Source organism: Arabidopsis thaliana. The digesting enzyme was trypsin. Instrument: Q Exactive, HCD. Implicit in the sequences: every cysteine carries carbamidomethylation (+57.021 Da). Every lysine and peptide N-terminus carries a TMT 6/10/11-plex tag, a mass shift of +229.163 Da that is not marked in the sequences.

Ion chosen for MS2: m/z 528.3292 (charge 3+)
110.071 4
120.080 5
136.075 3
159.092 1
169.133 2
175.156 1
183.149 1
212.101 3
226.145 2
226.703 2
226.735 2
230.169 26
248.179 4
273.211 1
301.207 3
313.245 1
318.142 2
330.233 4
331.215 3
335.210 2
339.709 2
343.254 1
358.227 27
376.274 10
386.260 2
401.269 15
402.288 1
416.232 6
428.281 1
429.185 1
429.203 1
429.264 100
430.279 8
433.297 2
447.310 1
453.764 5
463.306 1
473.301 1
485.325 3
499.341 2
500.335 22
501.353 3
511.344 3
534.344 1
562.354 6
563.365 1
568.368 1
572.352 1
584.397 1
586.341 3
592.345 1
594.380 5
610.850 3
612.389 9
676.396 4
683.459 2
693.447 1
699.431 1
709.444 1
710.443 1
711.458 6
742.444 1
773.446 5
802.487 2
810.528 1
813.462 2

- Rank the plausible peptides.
  APLTVVPNWK (secure)

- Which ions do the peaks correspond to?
  - 159.092: immonium W
- 230.169: whole tag
- 273.211: a1
- 301.207: b1
- 376.274: y1
- 511.344: b3
- 562.354: y2
- 563.365: y2 iso1
- 584.397: a4
- 594.380: b4-H2O
- 612.389: b4
- 676.396: y3
- 683.459: a5
- 693.447: b5-H2O
- 711.458: b5
- 773.446: y4
- 810.528: b6

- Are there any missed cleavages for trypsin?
  The peptide contains none.

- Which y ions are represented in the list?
  y1, y2, y3 and y4.

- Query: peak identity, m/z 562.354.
  m/z 562.354 corresponds to y2, i.e. the last 2 residues (WK), charge 1+.

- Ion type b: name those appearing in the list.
  b1, b3, b4, b5 and b6.